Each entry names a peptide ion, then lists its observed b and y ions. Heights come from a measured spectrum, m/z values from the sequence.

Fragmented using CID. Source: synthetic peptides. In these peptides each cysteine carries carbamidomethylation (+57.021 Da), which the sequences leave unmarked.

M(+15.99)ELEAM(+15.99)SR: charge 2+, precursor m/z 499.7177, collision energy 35
* 175.119 (19) y1
* 262.151 (10) y2
* 277.085 (40) b2
* 361.679 (14) y6^2+
* 390.169 (60) b3
* 409.186 (20) y3
* 480.223 (68) y4
* 519.212 (25) b4
* 590.249 (5) b5
* 609.266 (97) y5
* 722.350 (100) y6
* 737.284 (14) b6
* 824.316 (6) b7
* 851.393 (10) y7

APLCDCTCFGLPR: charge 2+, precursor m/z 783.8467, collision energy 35
* 272.172 (32) y2
* 282.181 (4) b3
* 375.192 (1) y6^2+
* 385.256 (9) y3
* 442.212 (35) b4
* 442.277 (35) y4
* 505.731 (1) y8^2+
* 557.239 (19) b5
* 563.244 (1) y9^2+
* 589.346 (23) y5
* 643.260 (6) y10^2+
* 699.802 (15) y11^2+
* 717.269 (4) b6
* 748.328 (100) y12^2+
* 749.376 (33) y6
* 818.317 (3) b7
* 850.424 (24) y7
* 978.348 (4) b8
* 1010.455 (51) y8
* 1125.416 (81) b9
* 1125.482 (81) y9
* 1182.438 (4) b10
* 1285.512 (53) y10
* 1295.522 (25) b11
* 1392.574 (2) b12
* 1398.596 (21) y11
* 1495.649 (1) y12

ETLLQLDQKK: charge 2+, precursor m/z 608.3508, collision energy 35
* 231.098 (4) b2
* 275.208 (8) y2
* 316.192 (1) y5^2+
* 344.182 (19) b3
* 380.222 (5) y6^2+
* 403.266 (48) y3
* 436.764 (23) y7^2+
* 457.266 (12) b4
* 493.306 (62) y8^2+
* 518.293 (51) y4
* 535.298 (6) b9^2+
* 543.830 (39) y9^2+
* 585.324 (9) b5
* 631.377 (80) y5
* 698.408 (9) b6
* 759.436 (100) y6
* 813.435 (23) b7
* 872.520 (71) y7
* 941.494 (7) b8
* 985.604 (19) y8
* 1069.589 (12) b9
* 1086.652 (1) y9

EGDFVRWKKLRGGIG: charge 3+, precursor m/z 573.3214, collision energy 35
* 187.071 (2) b2
* 189.123 (4) y2
* 230.137 (1) y5^2+
* 246.145 (1) y3
* 302.098 (5) b3
* 303.166 (5) y4
* 350.727 (65) y7^2+
* 414.774 (12) y8^2+
* 445.711 (3) b7^2+
* 449.167 (3) b4
* 459.267 (16) y5
* 507.814 (25) y9^2+
* 509.759 (10) b8^2+
* 548.235 (29) b5
* 572.352 (10) y6
* 585.865 (23) y10^2+
* 630.348 (2) b10^2+
* 635.399 (44) y11^2+
* 700.446 (100) y7
* 704.336 (7) b6
* 708.933 (73) y12^2+
* 736.910 (4) b12^2+
* 765.420 (3) b13^2+
* 766.446 (49) y13^2+
* 794.957 (32) y14^2+
* 821.962 (6) b14^2+
* 828.541 (6) y8
* 890.416 (7) b7
* 1014.621 (2) y9
* 1018.510 (16) b8
* 1146.605 (1) b9

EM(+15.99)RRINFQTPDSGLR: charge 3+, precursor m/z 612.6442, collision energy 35
* 175.119 (1) y1
* 217.097 (1) b3^2+
* 274.145 (1) y5^2+
* 277.085 (1) b2
* 288.203 (1) y2
* 295.147 (1) b4^2+
* 322.672 (3) y6^2+
* 345.224 (1) y3
* 351.689 (1) b5^2+
* 373.196 (1) y7^2+
* 408.711 (1) b6^2+
* 432.257 (75) y4
* 433.186 (17) b3
* 437.225 (1) y8^2+
* 482.245 (1) b7^2+
* 546.274 (1) b8^2+
* 547.283 (3) y5
* 567.781 (2) y10^2+
* 589.287 (1) b4
* 596.798 (1) b9^2+
* 624.323 (1) y11^2+
* 644.336 (11) y6
* 645.325 (4) b10^2+
* 702.838 (100) b11^2+
* 745.384 (5) y7
* 746.354 (3) b12^2+
* 774.865 (5) b13^2+
* 780.424 (1) y13^2+
* 816.414 (1) b6
* 831.407 (10) b14^2+
* 873.442 (1) y8
* 963.483 (1) b7
* 1020.511 (1) y9
* 1091.542 (1) b8
* 1134.554 (1) y10
* 1247.638 (1) y11
* 1548.722 (1) b13
* 1559.840 (1) y13

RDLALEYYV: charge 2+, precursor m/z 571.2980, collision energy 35
* 272.135 (1) b2
* 281.150 (21) y2
* 285.174 (1) b5^2+
* 349.695 (1) b6^2+
* 385.219 (1) b3
* 431.227 (19) b7^2+
* 444.213 (11) y3
* 456.257 (8) b4
* 512.759 (100) b8^2+
* 686.340 (2) y5
* 698.383 (19) b6
* 757.377 (1) y6
* 861.446 (54) b7
* 870.461 (1) y7
* 1024.510 (14) b8

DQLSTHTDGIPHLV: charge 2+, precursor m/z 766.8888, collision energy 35
* 231.170 (1) y2
* 244.093 (3) b2
* 357.177 (2) b3
* 368.229 (4) y3
* 392.185 (1) b7^2+
* 426.235 (1) y8^2+
* 444.209 (1) b4
* 465.282 (47) y4
* 478.209 (1) b9^2+
* 494.764 (1) y9^2+
* 534.751 (1) b10^2+
* 545.257 (1) b5
* 545.288 (1) y10^2+
* 578.366 (4) y5
* 583.278 (2) b11^2+
* 588.804 (3) y11^2+
* 635.388 (9) y6
* 645.346 (8) y12^2+
* 651.807 (64) b12^2+
* 682.315 (5) b6
* 708.349 (53) b13^2+
* 709.375 (10) y13^2+
* 750.414 (5) y7
* 783.363 (4) b7
* 851.462 (7) y8
* 898.390 (15) b8
* 955.412 (6) b9
* 988.521 (7) y9
* 1068.496 (100) b10
* 1089.569 (6) y10
* 1165.548 (3) b11
* 1176.601 (8) y11
* 1289.685 (3) y12
* 1302.607 (2) b12